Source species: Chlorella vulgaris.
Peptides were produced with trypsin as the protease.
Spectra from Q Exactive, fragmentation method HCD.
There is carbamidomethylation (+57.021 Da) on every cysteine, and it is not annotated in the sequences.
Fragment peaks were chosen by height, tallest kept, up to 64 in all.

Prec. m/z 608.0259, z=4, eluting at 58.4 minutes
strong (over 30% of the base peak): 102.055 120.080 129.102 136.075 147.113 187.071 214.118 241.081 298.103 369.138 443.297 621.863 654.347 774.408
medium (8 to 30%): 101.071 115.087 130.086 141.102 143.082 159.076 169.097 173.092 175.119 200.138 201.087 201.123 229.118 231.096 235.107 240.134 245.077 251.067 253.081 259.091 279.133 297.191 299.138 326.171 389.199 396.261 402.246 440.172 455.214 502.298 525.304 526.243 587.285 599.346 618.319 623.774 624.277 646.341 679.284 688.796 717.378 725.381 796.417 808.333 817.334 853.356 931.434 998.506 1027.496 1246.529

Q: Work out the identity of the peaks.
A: 147.113 = y1 | 443.297 = y4 | 931.434 = y8 | 1246.529 = y11 | 623.774 = y11^2 | 817.334 = y14^2 | 200.138 = b2 | 297.191 = b3 | 396.261 = b4 | 525.304 = b5 | 654.347 = b6 | 725.381 = b7 | 796.417 = b8 | 129.102 = y1-H2O | 130.086 = y1-NH3 | 679.284 = y12-H2O^2 | 808.333 = y14-H2O^2 | 326.171 = int. PVE | 455.214 = int. PVEE | 102.055 = immonium E | 624.277 = y11^2+i

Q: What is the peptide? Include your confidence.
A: KAPVEEAAEEEGEEDEEDPAKK
Estimated confidence: 99%
Not ruled out: none found

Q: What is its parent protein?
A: Uncharacterized protein (D9Q98_007898, A0A9D4YTZ3), residues 142 to 163.

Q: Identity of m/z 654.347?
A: m/z 654.347 is due to b6, that is, the first 6 residues (KAPVEE), charge 1+.

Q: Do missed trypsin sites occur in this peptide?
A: It contains 2, located after K1 and K21.

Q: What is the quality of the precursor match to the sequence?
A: m/z calculated: 608.0264. Resulting error: -0.8 ppm.